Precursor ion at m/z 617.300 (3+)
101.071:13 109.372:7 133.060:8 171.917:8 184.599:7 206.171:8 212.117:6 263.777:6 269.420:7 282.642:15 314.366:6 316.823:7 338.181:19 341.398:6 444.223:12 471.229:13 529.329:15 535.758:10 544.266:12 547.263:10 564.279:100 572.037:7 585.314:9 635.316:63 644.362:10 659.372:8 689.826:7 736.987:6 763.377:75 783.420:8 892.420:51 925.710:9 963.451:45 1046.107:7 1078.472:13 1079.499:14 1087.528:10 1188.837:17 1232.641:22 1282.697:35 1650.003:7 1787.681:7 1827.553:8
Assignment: NGK(+229.16)DQDAEQAPEYR (0.99)
Modified residues: a TMT 6/10/11-plex tag on K3 | Monoisotopic mass: 1848.8805 Da | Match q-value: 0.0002 | Protein: Myelin-oligodendrocyte glycoprotein (Mog, Q61885) | Organism: Mus musculus | Precursor neutral mass: 1848.878 Da
Peak identities: 564.279: y4, 763.377: y6, 635.316: y5, 892.420: y7, 963.451: y8, 338.181: y2, 529.329: b3, 282.642: y4(2+), 471.229: b7-NH3(2+), 1078.472: y9, 101.071: Imm-Q, 444.223: b6(2+), 544.266: b8(2+), 644.362: b4, 1087.528: b8, 535.758: b8-NH3(2+)

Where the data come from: Organism of origin: Mus musculus. The study asks how loss of fatty acid 2-hydroxylase (FA2H), the cause of spastic paraplegia 35, changes the protein make-up of central nervous system myelin. Brain myelin from wild-type and FA2H knockout mice aged 6, 13 and 17 months was compared by TMT-labelled quantitative proteomics. Experimental condition: material: brain myelin; mixed conditions: wild type and FA2H knockout at 6, 13 and 17 months. Proteins were cut into peptides with trypsin. Instrument used: LTQ Orbitrap Velos. These are deconvoluted peaks, so an ion of higher charge, the precursor included, can appear at its 1+ m/z.